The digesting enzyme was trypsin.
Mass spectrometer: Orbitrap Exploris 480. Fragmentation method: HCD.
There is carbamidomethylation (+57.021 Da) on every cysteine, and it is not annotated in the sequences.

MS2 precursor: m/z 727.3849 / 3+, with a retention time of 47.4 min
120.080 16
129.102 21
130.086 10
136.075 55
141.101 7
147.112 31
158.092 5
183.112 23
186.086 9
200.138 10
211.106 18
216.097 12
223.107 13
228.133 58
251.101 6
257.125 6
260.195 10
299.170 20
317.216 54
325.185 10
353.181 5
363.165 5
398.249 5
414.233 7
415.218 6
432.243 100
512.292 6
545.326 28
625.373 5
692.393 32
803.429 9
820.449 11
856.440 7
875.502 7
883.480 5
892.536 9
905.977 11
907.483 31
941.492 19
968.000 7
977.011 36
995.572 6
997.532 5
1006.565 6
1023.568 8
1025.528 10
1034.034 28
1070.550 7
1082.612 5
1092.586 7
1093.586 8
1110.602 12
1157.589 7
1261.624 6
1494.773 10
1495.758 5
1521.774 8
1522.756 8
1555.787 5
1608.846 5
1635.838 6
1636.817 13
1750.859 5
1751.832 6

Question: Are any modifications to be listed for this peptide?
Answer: Yes. To be listed: deamidation on N17.

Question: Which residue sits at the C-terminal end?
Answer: That is lysine (K).

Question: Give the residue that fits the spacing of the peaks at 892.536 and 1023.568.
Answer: Gap 131.032: methionine (M), residue mass 131.040.

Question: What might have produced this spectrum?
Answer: INAAVRPLGMSYSQFIN[Deamidated]GLK
Match confidence: confident, 99%

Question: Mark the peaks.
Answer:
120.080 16 immonium F
129.102 21 y1-18
130.086 10 y1-17
136.075 55 immonium Y
141.101 7 none
147.112 31 y1
158.092 5 internal-NA-28
183.112 23 none
186.086 9 internal-NA
200.138 10 a2
211.106 18 b2-17
216.097 12 internal-SQ
223.107 13 internal-SY-28
228.133 58 b2
251.101 6 internal-SY
257.125 6 internal-NAA
260.195 10 y2
299.170 20 b3
317.216 54 y3
325.185 10 none
353.181 5 b4-17
363.165 5 internal-SQF
398.249 5 internal-AAVR
414.233 7 y4-18
415.218 6 y4-17
432.243 100 y4
512.292 6 b10^2+
545.326 28 y5
625.373 5 b6
692.393 32 y6
803.429 9 y7-17
820.449 11 y7
856.440 7 y15^2+
875.502 7 b9-17
883.480 5 none
892.536 9 b9
905.977 11 y16^2+
907.483 31 y8
941.492 19 y17^2+
968.000 7 y18-18^2+
977.011 36 y18^2+
995.572 6 a10
997.532 5 none
1006.565 6 none
1023.568 8 b10
1025.528 10 y19-17^2+
1034.034 28 y19^2+
1070.550 7 y9
1082.612 5 a11
1092.586 7 b11-18
1093.586 8 b11-17
1110.602 12 b11
1157.589 7 none
1261.624 6 none
1494.773 10 none
1495.758 5 none
1521.774 8 none
1522.756 8 none
1555.787 5 y14
1608.846 5 none
1635.838 6 none
1636.817 13 none
1750.859 5 none
1751.832 6 none

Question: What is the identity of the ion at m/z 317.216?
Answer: mz=317.216; ion=y3; description=the last 3 residues (GLK), charge 1+

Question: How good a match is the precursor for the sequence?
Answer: Theoretical m/z 727.3893; mass error -6.0 ppm.

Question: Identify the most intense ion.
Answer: The annotation at m/z 432.243 is y4, which stands for the last 4 residues (NGLK), charge 1+.

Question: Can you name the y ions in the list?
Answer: y1, y2, y3, y4, y5, y6, y7, y8, y9, y14, y15, y16, y17, y18 and y19.